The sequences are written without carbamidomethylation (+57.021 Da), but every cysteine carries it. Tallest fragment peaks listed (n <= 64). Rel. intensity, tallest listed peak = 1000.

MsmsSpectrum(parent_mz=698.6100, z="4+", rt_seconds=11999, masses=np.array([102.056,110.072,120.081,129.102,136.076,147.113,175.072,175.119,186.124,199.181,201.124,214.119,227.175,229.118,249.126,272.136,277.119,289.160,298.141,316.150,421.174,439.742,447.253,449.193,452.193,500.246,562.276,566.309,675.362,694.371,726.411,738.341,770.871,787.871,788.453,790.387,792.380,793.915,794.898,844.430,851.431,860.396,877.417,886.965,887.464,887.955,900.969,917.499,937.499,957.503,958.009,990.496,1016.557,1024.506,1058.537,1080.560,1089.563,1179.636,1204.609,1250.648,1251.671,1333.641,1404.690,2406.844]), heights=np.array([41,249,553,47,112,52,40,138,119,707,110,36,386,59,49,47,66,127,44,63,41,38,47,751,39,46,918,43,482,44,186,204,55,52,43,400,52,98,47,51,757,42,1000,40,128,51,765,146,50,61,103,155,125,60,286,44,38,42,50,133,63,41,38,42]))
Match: LLIDRDPEGAVAHAQDVISDLLCNR isolated at M+1 0.90
Modified residues: only the fixed ones | Formula: C118H196N36O40S | Calculated monoisotopic mass: 2789.4130 Da | Intensity explained: 76% | Bond coverage: 16 of 24 | Organism: Homo sapiens | Residues whose order the peaks leave open: I3-D6, P7-A10, A14-Q15
Ions assigned: 175.12 = y1 | 289.16 = y2 | 449.19 = y3 | 562.28 = y4 | 675.36 = y5 | 790.39 = y6 | 877.42 = y7 | 990.50 = y8 | 1089.56 = y9 | 1204.61 = y10 | 770.87 = y13²⁺ | 227.18 = b2 | 726.41 = b6 | 1080.56 = b10 | 1179.64 = b11 | 694.37 = b13²⁺ | 793.92 = b15²⁺ | 851.43 = b16²⁺ | 900.97 = b17²⁺ | 957.50 = b18²⁺ | 1058.54 = b20²⁺ | 272.14 = y2-NH3 | 860.40 = y7-NH3 | 1024.51 = y19-NH3²⁺ | 199.18 = a2 | 201.12 = internal-IS | 229.12 = internal-ID | 298.14 = internal-ISD-H2O | 316.15 = internal-ISD | 500.25 = internal-IDRD | 102.06 = Imm-E | 110.07 = Imm-H | 958.01 = b18²⁺+i

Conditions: Sample from Homo sapiens. Sample details: material: cell line. The digestion used trypsin. The technique used to fragment the peptides was HCD.